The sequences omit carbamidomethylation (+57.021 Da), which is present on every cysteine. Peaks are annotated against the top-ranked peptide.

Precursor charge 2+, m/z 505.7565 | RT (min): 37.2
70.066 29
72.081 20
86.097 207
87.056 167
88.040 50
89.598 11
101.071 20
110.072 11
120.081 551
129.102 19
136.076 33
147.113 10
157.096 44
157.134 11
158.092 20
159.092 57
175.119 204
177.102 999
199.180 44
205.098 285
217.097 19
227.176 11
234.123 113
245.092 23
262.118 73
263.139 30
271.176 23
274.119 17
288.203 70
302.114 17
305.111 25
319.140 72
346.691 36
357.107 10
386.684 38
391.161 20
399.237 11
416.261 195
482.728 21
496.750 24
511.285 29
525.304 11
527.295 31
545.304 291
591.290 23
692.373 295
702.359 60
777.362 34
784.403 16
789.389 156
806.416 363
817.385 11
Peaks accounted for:
  175.119 y1 +R
  288.203 y2 +I
  416.261 y3 +Q
  545.304 y4 +E
  692.373 y5 +F
  346.691 y5++
  806.416 y6 +N
  205.098 b2 +GF
  319.140 b3 +N
  158.092 y1-NH3
  271.176 y2-NH3
  399.237 y3-NH3
  527.295 y4-H2O
  789.389 y6-NH3
  302.114 b3-NH3
  177.102 a2
  496.750 parent-H2O++
  234.123 internal FN-CO
  262.118 internal FN
  391.161 internal NFE
  86.097 imm L/I
  87.056 imm N
  101.071 imm Q
  120.081 imm F
Assignment: GFNFEQIR
Match probability: 0.99
PTMs: none
Monoisotopic mass: 1009.4981 Da
Share of listed intensity explained: 86%
Backbone bonds with an ion: 6 of 7
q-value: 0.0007
Source protein: Uncharacterized protein (PSYICH_LOCUS1829, A0A9P0CFR6)
Taxon: Psylliodes chrysocephalus
Observed mass: 1009.498 Da
Order not shown by the fragments: G1-F2

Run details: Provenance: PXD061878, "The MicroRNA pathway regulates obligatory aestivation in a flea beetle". Sampled organism(s): Psylliodes chrysocephalus. Recorded for this sample: material: whole body, adult females (pool of 4). Cleaved with trypsin. The spectra come from Q Exactive, and fragmentation was by HCD.